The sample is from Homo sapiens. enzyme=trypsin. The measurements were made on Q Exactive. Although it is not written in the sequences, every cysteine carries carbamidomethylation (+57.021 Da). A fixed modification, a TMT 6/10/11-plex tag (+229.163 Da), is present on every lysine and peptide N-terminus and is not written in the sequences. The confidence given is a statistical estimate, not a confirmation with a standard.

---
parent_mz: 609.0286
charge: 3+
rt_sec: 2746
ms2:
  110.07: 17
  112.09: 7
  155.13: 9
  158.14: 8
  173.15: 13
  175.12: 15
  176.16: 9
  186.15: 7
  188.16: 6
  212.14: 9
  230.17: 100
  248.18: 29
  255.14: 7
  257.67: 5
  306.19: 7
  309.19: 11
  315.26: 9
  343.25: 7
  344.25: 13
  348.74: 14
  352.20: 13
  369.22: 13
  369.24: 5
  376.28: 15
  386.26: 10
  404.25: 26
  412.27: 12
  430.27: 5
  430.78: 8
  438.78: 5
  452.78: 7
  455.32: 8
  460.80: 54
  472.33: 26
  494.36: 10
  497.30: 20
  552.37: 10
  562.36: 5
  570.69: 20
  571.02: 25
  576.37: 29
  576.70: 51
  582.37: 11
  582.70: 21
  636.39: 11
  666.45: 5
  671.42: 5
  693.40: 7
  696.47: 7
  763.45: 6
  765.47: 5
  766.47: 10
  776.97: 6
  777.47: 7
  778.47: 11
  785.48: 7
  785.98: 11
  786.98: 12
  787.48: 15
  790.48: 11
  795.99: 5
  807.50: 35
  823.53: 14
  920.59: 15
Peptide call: RAGPLT(ph)PPKPPR
ID confidence: 90%
Calculated mass: 1824.0541 Da
Explained intensity: 49%
Bond coverage: 6 of 11
Source protein: Disks large homolog 5 (DLG5, Q8TDM6)
Species: Homo sapiens
Ions assigned: 112.09 is immonium R-NH3 | 175.12 is y1 | 230.17 is intact tag | 255.14 is y2-NH3 | 257.67 is b3 2+ | 306.19 is b4 2+ | 352.20 is y3-NH3 | 369.22 is y3 | 404.25 is b6-H3PO4 2+ | 412.27 is y5 2+ | 452.78 is b7-H3PO4 2+ | 460.80 is y6 2+ | 497.30 is b3-NH3 | 552.37 is internal-PPK | 576.37 is prec-H3PO4 3+ | 576.70 is prec-H3PO4 3+ M+1 | 671.42 is y11-H3PO4 2+ | 807.50 is b6-H3PO4 | 823.53 is y5 | 920.59 is y6